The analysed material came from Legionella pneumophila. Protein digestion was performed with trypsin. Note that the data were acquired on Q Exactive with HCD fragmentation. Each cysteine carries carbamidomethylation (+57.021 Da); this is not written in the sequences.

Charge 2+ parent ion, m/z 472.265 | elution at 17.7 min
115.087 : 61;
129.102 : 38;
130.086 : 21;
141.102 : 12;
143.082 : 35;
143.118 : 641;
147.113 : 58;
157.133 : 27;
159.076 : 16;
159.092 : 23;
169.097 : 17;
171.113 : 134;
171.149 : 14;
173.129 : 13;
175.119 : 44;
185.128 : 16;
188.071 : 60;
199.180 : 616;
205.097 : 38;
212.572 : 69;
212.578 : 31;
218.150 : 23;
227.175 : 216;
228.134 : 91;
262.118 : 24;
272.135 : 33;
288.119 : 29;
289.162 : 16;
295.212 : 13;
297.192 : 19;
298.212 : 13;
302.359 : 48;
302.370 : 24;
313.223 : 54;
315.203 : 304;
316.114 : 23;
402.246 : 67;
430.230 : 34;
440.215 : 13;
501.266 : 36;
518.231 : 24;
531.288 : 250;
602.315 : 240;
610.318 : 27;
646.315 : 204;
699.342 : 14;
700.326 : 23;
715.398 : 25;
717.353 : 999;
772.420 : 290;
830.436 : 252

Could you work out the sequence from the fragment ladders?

The precursor ion (m/z 472.265, charge 2+) has a neutral mass of 942.515 Da.

y series, read from the C-terminus, beginning at water plus a proton (19.018):
y1 175.119: +156.101 = R
y2 289.162: +114.043 = N
y3 402.246: +113.084 = L/I
y4 531.288: +129.042 = E
y5 646.315: +115.027 = D
y6 717.353: +71.038 = A
y7 830.436: +113.083 = L/I
MH+ - last y ion: 113.09 = L/I

In the b series, reading runs from the N-terminus and begins at a proton (1.007):
b2 227.175: +226.168 = tentatively L/I + L/I
b3 298.212: +71.037 = A

Result: ILADEINR, 942.513 Da (calculated). The mass differences alone cannot distinguish L from I.

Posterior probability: 99%
Annotated peaks: 717.353 y6, 199.180 a2, 830.436 y7, 531.288 y4, 227.175 b2, 646.315 y5, 228.134 internal-IN, 402.246 y3, 175.119 y1, 272.135 y2-NH3, 157.133 internal-LA-CO, 700.326 y6-NH3, 316.114 internal-ADE, 185.128 internal-LA, 289.162 y2, 699.342 y6-H2O, 298.212 b3